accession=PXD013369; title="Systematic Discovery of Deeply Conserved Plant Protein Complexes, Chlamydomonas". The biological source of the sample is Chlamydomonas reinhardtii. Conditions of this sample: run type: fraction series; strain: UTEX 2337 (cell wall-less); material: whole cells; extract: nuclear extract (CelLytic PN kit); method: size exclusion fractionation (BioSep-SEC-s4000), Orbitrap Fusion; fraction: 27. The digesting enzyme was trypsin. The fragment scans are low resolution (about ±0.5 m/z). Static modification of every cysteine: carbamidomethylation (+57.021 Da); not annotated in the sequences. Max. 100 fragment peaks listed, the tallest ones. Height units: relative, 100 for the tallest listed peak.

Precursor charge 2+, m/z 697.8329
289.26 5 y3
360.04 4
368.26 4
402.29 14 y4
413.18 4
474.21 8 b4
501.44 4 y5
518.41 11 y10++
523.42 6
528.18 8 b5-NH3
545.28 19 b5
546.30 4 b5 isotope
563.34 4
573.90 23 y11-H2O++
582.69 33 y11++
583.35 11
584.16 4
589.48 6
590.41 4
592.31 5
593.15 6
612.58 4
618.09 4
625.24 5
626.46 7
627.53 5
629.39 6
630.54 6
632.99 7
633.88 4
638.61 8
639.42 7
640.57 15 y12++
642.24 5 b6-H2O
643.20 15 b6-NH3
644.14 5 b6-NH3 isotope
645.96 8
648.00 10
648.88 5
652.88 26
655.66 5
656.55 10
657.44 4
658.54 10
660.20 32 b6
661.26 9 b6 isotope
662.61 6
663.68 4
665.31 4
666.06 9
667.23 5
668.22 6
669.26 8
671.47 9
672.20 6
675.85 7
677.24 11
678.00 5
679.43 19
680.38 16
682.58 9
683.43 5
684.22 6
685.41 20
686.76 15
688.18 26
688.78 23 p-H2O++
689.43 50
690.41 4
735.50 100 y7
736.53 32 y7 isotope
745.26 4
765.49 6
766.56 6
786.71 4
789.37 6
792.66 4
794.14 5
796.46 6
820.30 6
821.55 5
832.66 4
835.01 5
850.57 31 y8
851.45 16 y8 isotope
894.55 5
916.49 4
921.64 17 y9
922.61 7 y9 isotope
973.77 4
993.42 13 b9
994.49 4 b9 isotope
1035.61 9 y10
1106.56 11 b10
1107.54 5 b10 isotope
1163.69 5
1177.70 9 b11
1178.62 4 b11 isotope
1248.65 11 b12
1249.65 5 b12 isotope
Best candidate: DDENADPHVLAAK (firm, 99%)
Mods: none; Chemical formula: C58H91N17O23; Theoretical neutral mass: 1393.6474 Da; Mass error: +2.8 ppm; Precursor neutral mass: 1393.651 Da; Cleavage: one end was not made by the enzyme